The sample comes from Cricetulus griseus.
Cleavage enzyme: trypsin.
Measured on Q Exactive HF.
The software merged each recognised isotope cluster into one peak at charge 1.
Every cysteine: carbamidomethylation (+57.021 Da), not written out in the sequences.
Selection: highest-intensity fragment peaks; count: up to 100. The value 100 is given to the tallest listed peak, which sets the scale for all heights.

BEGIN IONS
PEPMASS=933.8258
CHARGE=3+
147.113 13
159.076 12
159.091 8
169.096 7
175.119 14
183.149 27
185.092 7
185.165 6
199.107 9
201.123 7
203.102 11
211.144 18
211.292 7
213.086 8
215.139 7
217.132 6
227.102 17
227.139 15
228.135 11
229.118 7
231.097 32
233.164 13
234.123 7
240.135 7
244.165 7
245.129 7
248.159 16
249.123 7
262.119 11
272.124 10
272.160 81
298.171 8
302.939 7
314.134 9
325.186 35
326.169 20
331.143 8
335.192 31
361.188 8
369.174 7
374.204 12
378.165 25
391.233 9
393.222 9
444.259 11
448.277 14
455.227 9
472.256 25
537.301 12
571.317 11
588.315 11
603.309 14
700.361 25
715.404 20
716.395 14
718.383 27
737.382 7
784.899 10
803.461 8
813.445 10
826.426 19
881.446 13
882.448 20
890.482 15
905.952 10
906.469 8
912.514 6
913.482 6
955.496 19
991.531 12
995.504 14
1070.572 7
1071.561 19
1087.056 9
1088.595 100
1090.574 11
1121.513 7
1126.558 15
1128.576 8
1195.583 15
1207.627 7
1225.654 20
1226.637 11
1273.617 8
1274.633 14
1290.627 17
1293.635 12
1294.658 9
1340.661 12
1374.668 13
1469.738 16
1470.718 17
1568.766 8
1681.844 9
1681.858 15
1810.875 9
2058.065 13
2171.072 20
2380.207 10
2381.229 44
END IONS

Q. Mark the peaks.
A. 147.11: y1, 248.16: y2, 335.19: y3, 448.28: y4, 803.46: y8, 991.53: y10, 1088.60: y11, 1225.65: y12, 1340.66: y13, 1469.74: y14, 1568.77: y15, 784.90: y15++, 1681.86: y16, 905.95: y17++, 2171.07: y20, 2381.23: y22, 159.08: b2, 272.16: b3, 890.48: b8, 955.50: b17++, 393.22: y8-H2O++, 1070.57: y11-H2O, 1071.56: y11-NH3, 1207.63: y12-H2O, 244.17: a3, 325.19: int(PLN), 361.19: int(NFV), 472.26: int(FPLN), 700.36: int(PLNFVE)

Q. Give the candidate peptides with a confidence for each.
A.
* TGIFPLNFVELVEDHPTSGANILSTK (prob. 99%)

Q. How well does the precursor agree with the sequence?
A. m/z calculated: 933.8236. Resulting error: +2.3 ppm.

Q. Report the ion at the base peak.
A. At m/z 1088.595 the ion is y11, which denotes the last 11 residues (PTSGANILSTK), charge 1+.

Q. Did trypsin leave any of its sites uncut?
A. Count: 0.